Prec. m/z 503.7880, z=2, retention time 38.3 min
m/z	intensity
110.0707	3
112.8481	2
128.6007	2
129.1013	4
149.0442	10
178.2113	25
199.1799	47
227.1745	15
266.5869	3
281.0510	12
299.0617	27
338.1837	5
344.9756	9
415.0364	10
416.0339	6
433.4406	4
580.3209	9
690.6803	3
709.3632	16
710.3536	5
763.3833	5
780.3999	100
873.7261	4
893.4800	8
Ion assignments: y2+ = 338.1837 | y3+ = 580.3209 | y4+ = 709.3632 | y5+ = 780.3999 | y6+ = 893.4800 | b2+ = 227.1745 | y5-NH3+ = 763.3833 | a2+ = 199.1799
Proposed peptide: LIAEK(+114.04)YR (almost certain)
PTMs: a diglycine remnant of ubiquitin on K5
Molecular formula: C45H75N13O13
Precursor error: +0.7 ppm
Backbone bonds with an ion: 5 of 6
Order taken from the database: Y6-R7

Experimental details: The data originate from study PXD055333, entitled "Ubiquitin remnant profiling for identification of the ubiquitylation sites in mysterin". The sample was sourced from Homo sapiens. Conditions of this sample: strain: HEK293T; material: cells; genotype: mysterin RING finger and RZ finger mutant (H4014N/H4509A) overexpression; extract: K-ε-GG ubiquitin remnant peptide enrichment. Protease used: trypsin. Instrument: Orbitrap Fusion Lumos, HCD.